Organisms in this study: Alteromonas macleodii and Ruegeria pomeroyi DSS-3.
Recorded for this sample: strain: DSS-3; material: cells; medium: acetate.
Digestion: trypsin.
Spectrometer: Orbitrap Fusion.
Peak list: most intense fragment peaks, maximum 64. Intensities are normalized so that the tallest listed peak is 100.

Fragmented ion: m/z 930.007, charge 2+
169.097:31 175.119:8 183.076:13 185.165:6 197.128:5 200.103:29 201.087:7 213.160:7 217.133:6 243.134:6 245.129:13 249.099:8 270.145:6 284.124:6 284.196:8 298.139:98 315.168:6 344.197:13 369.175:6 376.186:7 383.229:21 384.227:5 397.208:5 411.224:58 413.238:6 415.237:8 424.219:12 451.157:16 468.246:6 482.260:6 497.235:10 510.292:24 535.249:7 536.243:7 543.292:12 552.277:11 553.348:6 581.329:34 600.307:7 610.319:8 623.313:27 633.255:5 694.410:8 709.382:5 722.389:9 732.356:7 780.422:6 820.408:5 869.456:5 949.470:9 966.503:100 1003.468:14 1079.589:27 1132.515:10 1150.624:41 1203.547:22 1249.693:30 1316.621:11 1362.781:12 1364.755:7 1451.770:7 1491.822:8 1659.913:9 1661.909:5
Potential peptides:
* AQPAEIVALPFVAQNYK 0.99
Modified residues: none; Calculated monoisotopic mass: 1857.9989 Da; Bonds covered: 12 of 16; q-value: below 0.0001; Protein's organism: Ruegeria pomeroyi; Measured neutral mass: 1857.999 Da; Stretches of unproven order: A1-Q2, P3-A4, N15-K17
Fragment assignments:
| m/z | ion |
|---|---|
| 169.097 | PA internal |
| 183.076 | b2-NH3 |
| 185.165 | IV-CO internal |
| 200.103 | b2 |
| 201.087 | AE internal |
| 213.160 | IV internal |
| 217.133 | PF-CO internal |
| 243.134 | EI internal |
| 245.129 | PF internal |
| 284.196 | IVA internal |
| 298.139 | PAE internal |
| 344.197 | PFV internal |
| 411.224 | PAEI internal |
| 413.238 | AEIV internal |
| 415.237 | PFVA internal |
| 424.219 | y3 |
| 497.235 | b5 |
| 510.292 | PAEIV internal |
| 535.249 | y4-NH3 |
| 543.292 | PFVAQ internal |
| 552.277 | y4 |
| 581.329 | PAEIVA internal |
| 610.319 | b6 |
| 623.313 | y5 |
| 709.382 | b7 |
| 722.389 | y6 |
| 780.422 | b8 |
| 869.456 | y7 |
| 949.470 | y8-NH3 |
| 966.503 | y8 |
| 1079.589 | y9 |
| 1150.624 | y10 |
| 1249.693 | y11 |
| 1362.781 | y12 |
| 1491.822 | y13 |
| 1659.913 | y15 |